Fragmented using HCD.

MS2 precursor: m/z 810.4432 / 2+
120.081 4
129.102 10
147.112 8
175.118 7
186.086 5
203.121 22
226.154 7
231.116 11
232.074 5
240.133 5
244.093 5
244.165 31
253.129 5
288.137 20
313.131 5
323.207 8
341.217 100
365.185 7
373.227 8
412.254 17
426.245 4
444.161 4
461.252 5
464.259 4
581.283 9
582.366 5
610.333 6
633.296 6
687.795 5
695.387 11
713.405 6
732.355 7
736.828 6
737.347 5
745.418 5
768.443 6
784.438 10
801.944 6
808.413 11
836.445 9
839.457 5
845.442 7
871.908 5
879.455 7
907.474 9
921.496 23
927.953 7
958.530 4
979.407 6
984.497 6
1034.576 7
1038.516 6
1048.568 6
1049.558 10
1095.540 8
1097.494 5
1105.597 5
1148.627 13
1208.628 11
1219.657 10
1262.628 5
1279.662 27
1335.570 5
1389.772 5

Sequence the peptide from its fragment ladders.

The precursor, m/z 810.4432 with charge state 2+, has neutral mass 1618.872 Da.

y series read C-terminus first; origin at water plus a proton (19.018):
y1 147.112: +128.094 = K
y2 244.165: +97.053 = P
y3 341.217: +97.052 = P
y4 412.254: +71.037 = A
y6 582.366: +170.112 = tentatively A + V, or G + L/I, order unknown
y7 713.405: +131.039 = M
y8 784.438: +71.033 = A
y9 921.496: +137.058 = H
y10 1034.576: +113.080 = L/I
y11 1148.627: +114.051 = N
y12 1219.657: +71.030 = A
y14 1389.772: +170.115 = tentatively A + V, or G + L/I, order unknown
From the last y ion up to MH+: 230.11 = tentatively E + T, or M + V, order unknown

For the b series, read from the N-terminus and start from a proton (1.007):
b2 231.116: +230.109 = tentatively E + T, or M + V, order unknown
b3 288.137: +57.021 = G
b 836.445: +548.308 = a gap, left open
b 907.474: +71.029 = A
b 1038.516: +131.042 = M
b 1095.540: +57.024 = G
b 1208.628: +113.088 = L/I
b 1279.662: +71.034 = A
Beyond the last b ion, up to the whole peptide (MH+, less water): 322.21 = a gap, left open

Joining the ladders at b 288.137 and y 1219.657: 113.09 = L/I

Result: [230.109]GLANLHAMGLAPPK, incomplete where a mass is shown. L stands for leucine or isoleucine, which have the same mass.

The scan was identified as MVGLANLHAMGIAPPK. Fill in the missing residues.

Gap 230.109 -> MV (230.109)
Whole peptide: calculated 1618.869 Da, measured 1618.872.

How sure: 0.99
Marked peaks:
129.102	y1-H2O
147.112	y1
186.086	int. AN
203.121	a2
226.154	y2-H2O
231.116	b2
244.165	y2
288.137	b3
323.207	y3-H2O
341.217	y3
412.254	y4
461.252	y9²⁺
582.366	y6
610.333	y12²⁺
695.387	y14²⁺
713.405	y7
784.438	y8
836.445	b8
907.474	b9
921.496	y9
1034.576	y10
1038.516	b10
1095.540	b11
1148.627	y11
1208.628	b12
1219.657	y12
1262.628	b13-NH3
1279.662	b13
1389.772	y14